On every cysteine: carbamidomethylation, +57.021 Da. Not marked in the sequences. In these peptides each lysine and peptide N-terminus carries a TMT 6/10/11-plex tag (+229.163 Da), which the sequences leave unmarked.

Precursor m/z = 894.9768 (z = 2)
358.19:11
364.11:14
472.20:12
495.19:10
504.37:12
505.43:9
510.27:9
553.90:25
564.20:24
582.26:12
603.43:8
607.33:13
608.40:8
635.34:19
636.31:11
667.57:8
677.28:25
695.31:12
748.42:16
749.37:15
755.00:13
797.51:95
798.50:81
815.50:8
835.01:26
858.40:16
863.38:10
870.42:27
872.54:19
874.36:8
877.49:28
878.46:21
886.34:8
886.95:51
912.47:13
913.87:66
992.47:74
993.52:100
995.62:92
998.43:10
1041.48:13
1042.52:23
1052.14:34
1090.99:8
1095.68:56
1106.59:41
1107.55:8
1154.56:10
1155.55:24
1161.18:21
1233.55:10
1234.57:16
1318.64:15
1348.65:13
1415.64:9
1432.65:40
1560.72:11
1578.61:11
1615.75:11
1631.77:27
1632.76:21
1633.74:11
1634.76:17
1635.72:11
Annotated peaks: {"358.19": "b1", "472.20": "b2", "607.33": "a3", "635.34": "b3", "667.57": "y6-NH3", "748.42": "b4", "797.51": "y7", "877.49": "b5", "886.95": "prec-NH3++", "912.47": "y8", "992.47": "b6", "1041.48": "y9", "1154.56": "y10", "1233.55": "b8"}
Top candidate: QNYIEDLQNGPIR
Confidence in the match: firm
Monoisotopic mass: 1787.9369 Da
Precursor error: +1.2 ppm
Intensity explained: 25%
Protein's organism: Homo sapiens
Observed mass: 1787.939 Da

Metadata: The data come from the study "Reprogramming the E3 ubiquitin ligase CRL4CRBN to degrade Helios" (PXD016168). In terms of species, the sample is from Homo sapiens. Sample conditions: run type: fraction series; strain: Jurkat; material: cells; health: T-cell acute lymphoblastic leukemia cell line; time: 4 hours; tmt channels: vehicle (DMSO) x3, ALV1 1 µM, ALV2 1 µM; fraction: 4. Digestion of the proteins employed trypsin. Instrument: Orbitrap Fusion Lumos, CID. Fragment m/z values are accurate only to about 0.5.